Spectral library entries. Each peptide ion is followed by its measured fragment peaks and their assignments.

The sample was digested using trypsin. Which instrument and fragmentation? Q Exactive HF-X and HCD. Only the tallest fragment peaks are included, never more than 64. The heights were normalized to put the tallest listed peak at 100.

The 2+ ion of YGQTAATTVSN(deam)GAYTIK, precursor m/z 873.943
- x=101.073; abundance=40; ann=Imm-Q
- x=129.104; abundance=9; ann=y1-H2O
- x=136.078; abundance=40; ann=Imm-Y
- x=147.115; abundance=19; ann=y1
- x=200.105; abundance=9
- x=210.029; abundance=19
- x=212.106; abundance=9; ann=int. QT-H2O
- x=221.095; abundance=13; ann=b2
- x=230.115; abundance=11; ann=int. QT
- x=238.122; abundance=17
- x=244.133; abundance=15; ann=int. TAA
- x=254.152; abundance=11
- x=260.201; abundance=9; ann=y2
- x=269.128; abundance=11; ann=int. GQT-H2O
- x=272.164; abundance=15
- x=287.137; abundance=12; ann=int. GQT
- x=300.950; abundance=10
- x=321.159; abundance=10; ann=a3
- x=340.166; abundance=13
- x=349.155; abundance=54; ann=b3
- x=353.223; abundance=16
- x=361.248; abundance=20; ann=y3
- x=371.233; abundance=9
- x=375.172; abundance=10
- x=410.209; abundance=8
- x=424.261; abundance=15
- x=429.214; abundance=8
- x=432.188; abundance=24
- x=442.273; abundance=13
- x=450.205; abundance=20; ann=b4
- x=458.212; abundance=8
- x=476.223; abundance=13
- x=485.208; abundance=8
- x=486.203; abundance=10
- x=503.226; abundance=39
- x=521.242; abundance=26; ann=b5
- x=524.314; abundance=16; ann=y4
- x=547.261; abundance=12
- x=559.277; abundance=13
- x=570.331; abundance=8
- x=574.272; abundance=17; ann=b6-H2O
- x=575.254; abundance=11; ann=b6-NH3
- x=592.279; abundance=14; ann=b6
- x=652.375; abundance=56; ann=y6
- x=675.321; abundance=13; ann=b7-H2O
- x=676.309; abundance=8
- x=703.349; abundance=11
- x=767.403; abundance=40; ann=y7
- x=776.368; abundance=11; ann=b8-H2O
- x=838.395; abundance=8
- x=854.436; abundance=100; ann=y8
- x=856.418; abundance=24
- x=864.938; abundance=14; ann=p-H2O^2
- x=865.436; abundance=24; ann=p-NH3^2
- x=953.507; abundance=51; ann=y9
- x=1054.554; abundance=62; ann=y10
- x=1155.604; abundance=88; ann=y11
- x=1160.653; abundance=15
- x=1161.638; abundance=8
- x=1208.630; abundance=12; ann=y12-H2O
- x=1226.643; abundance=90; ann=y12
- x=1297.679; abundance=46; ann=y13
- x=1398.734; abundance=29; ann=y14
- x=1399.718; abundance=16
Chance of being right: 99%

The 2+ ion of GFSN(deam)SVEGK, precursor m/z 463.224
- x=104.055; abundance=25
- x=120.083; abundance=16; ann=Imm-F
- x=129.104; abundance=100; ann=y1-H2O
- x=130.088; abundance=7; ann=y1-NH3
- x=136.064; abundance=4
- x=136.078; abundance=8
- x=147.115; abundance=14; ann=y1
- x=175.122; abundance=2
- x=177.105; abundance=27; ann=a2
- x=183.115; abundance=2
- x=199.183; abundance=4
- x=200.142; abundance=3
- x=201.125; abundance=3
- x=204.137; abundance=4; ann=y2
- x=205.100; abundance=6; ann=b2
- x=215.124; abundance=3
- x=218.153; abundance=12
- x=227.179; abundance=2
- x=229.121; abundance=3
- x=243.121; abundance=3
- x=251.128; abundance=6
- x=260.146; abundance=6; ann=y5^2
- x=272.129; abundance=2
- x=286.144; abundance=6; ann=int. VEG
- x=289.166; abundance=11
- x=291.124; abundance=4
- x=292.132; abundance=2; ann=b3
- x=300.934; abundance=3
- x=315.171; abundance=2; ann=y3-H2O
- x=333.180; abundance=3; ann=y3
- x=375.174; abundance=4
- x=379.239; abundance=2
- x=381.217; abundance=5
- x=389.217; abundance=8
- x=396.266; abundance=2
- x=397.730; abundance=15
- x=404.195; abundance=2
- x=406.211; abundance=8
- x=406.707; abundance=6
- x=416.737; abundance=3
- x=420.211; abundance=2
- x=421.212; abundance=4
- x=430.736; abundance=2
- x=432.250; abundance=2; ann=y4
- x=438.240; abundance=10
- x=449.203; abundance=3
- x=454.241; abundance=3
- x=501.248; abundance=26
- x=519.285; abundance=4; ann=y5
- x=520.240; abundance=3
- x=551.326; abundance=15
- x=577.304; abundance=2
- x=634.309; abundance=5; ann=y6
- x=648.348; abundance=4
- x=666.354; abundance=60
- x=699.315; abundance=2
- x=703.339; abundance=2; ann=y7-H2O
- x=708.348; abundance=2
- x=721.345; abundance=15; ann=y7
- x=726.323; abundance=7
- x=776.434; abundance=2
- x=794.451; abundance=23
- x=811.416; abundance=2
- x=812.407; abundance=4
Chance of being right: 99%